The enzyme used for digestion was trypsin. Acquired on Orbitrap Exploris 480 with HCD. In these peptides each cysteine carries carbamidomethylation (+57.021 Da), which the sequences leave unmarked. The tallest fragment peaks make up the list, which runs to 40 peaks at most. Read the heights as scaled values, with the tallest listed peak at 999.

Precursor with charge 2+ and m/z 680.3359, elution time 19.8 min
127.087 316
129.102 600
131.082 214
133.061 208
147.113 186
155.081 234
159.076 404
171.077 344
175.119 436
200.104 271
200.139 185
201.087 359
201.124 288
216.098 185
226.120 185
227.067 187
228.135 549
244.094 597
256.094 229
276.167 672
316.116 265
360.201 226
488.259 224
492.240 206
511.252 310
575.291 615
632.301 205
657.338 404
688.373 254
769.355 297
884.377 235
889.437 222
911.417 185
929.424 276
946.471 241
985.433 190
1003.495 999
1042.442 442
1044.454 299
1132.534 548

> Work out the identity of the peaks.
y1 175.119, y3 360.201, y4 488.259, y5 575.291, y6 688.373, y9 946.471, y10 1003.495, y11 1132.534, b2 228.135, a2 200.139, internal-EGG 244.094

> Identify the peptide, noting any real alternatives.
1. INEGGSNLSQGQR (high, 99%)

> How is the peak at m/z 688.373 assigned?
The signal at m/z 688.373 corresponds to y6, namely the last 6 residues (LSQGQR), charge 1+.

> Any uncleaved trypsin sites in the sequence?
None present.

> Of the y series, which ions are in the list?
y1, y3, y4, y5, y6, y9, y10 and y11.

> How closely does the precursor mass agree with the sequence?
The m/z calculates to 680.3342, so the error is +2.5 ppm.